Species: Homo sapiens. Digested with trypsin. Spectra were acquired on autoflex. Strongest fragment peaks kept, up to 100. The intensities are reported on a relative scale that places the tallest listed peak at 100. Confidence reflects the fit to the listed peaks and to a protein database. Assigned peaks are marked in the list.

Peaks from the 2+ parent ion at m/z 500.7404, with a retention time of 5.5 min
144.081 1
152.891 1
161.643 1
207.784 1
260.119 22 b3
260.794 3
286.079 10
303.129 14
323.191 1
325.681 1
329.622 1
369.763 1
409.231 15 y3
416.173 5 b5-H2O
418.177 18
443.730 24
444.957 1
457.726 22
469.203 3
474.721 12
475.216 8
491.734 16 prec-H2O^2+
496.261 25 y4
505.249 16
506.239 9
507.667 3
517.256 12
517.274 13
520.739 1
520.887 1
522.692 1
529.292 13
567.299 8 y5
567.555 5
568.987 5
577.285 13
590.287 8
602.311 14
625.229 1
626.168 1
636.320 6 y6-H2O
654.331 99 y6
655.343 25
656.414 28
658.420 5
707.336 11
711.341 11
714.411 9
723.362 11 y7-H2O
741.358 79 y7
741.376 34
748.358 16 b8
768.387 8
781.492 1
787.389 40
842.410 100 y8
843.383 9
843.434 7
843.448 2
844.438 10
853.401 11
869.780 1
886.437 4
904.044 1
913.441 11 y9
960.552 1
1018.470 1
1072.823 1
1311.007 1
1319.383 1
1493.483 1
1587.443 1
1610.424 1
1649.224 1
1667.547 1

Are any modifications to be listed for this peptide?
None.

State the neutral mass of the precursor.
Taking the proton mass 1.00728 off the m/z and then multiplying by 2 gives 999.466 Da.

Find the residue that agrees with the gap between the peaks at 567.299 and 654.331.
The difference is 87.032, which corresponds to serine (S), residue mass 87.032.

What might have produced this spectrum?
SATSSASRPH
Confidence: 0.99
Competing matches: none found

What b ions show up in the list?
b3 and b8.

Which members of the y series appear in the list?
y3, y4, y5, y6, y7, y8 and y9.